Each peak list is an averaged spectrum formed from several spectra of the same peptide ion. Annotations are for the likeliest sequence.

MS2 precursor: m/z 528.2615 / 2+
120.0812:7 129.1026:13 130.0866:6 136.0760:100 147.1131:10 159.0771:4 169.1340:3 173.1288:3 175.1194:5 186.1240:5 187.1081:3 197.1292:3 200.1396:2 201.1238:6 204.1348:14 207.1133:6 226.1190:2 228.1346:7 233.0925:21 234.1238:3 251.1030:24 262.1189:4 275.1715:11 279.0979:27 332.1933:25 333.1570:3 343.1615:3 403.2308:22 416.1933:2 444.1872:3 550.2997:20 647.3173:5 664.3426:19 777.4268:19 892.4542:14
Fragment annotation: y1 = 147.1131 | y2 = 204.1348 | y3 = 275.1715 | y4 = 332.1933 | y5 = 403.2308 | y6 = 550.2997 | y7 = 664.3426 | y8 = 777.4268 | y9 = 892.4542 | b2 = 279.0979 | y1-H2O = 129.1026 | y1-NH3 = 130.0866 | y2-H2O = 186.1240 | y2-NH3 = 187.1081 | y7-NH3 = 647.3173 | a2 = 251.1030 | int. LN-CO = 200.1396 | int. LN = 228.1346 | int. NF-CO = 234.1238 | int. NF = 262.1189 | int. NFA = 333.1570 | int. DLN = 343.1615 | immonium F = 120.0812 | immonium Y = 136.0760
Proposed sequence: YDLNFAGAGK
Estimated confidence: firm
Modified residues: none; Monoisotopic mass: 1054.5084 Da; Matched intensity: 86%

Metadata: The sample under study is from Escherichia coli. Fragment ions were generated by HCD.